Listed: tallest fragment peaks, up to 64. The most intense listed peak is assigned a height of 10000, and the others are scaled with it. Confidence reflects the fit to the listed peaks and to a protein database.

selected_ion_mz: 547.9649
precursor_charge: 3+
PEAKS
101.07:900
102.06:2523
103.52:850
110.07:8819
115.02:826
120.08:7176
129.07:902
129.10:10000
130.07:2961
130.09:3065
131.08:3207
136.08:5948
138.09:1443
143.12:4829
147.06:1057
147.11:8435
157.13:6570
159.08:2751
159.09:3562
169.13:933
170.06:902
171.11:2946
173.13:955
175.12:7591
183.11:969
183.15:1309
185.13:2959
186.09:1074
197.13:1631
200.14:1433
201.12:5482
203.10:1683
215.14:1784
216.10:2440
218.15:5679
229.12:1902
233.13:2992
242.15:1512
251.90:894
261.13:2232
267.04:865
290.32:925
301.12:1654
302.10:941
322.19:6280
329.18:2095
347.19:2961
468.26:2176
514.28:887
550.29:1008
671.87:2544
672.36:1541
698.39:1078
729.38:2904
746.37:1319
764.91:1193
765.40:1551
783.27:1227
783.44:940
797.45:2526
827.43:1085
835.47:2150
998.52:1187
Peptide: IADLREVVDANVEAK
Confidence in the match: almost certain
Precursor mass error: -0.3 ppm
Share of listed intensity explained: 38%
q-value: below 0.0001
Protein: Glutamine--fructose-6-phosphate aminotransferase [isomerizing] (glmS, P0CI73)
Location: 51-65
Species: Bacillus subtilis
Precursor neutral mass: 1640.873 Da
Stretches of unproven order: L4-E6, D9-V12
Peak labels: 102.06 [imm(E)], 129.10 [y1-H2O], 130.09 [y1-NH3], 147.11 [y1], 157.13 [a2], 185.13 [b2], 200.14 [y2-H2O], 201.12 [y2-NH3], 218.15 [y2], 329.18 [y3-H2O], 347.19 [y3], 671.87 [y12++], 698.39 [b6], 729.38 [y13++], 746.37 [y7], 764.91 [y14++], 797.45 [b7], 827.43 [y8-H2O]

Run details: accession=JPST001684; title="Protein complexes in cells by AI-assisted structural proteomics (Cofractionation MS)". Source species: Bacillus subtilis subsp. subtilis str. 168. Conditions of this sample: strain: 168. For digestion, trypsin was used. Instrument for these spectra: Q Exactive.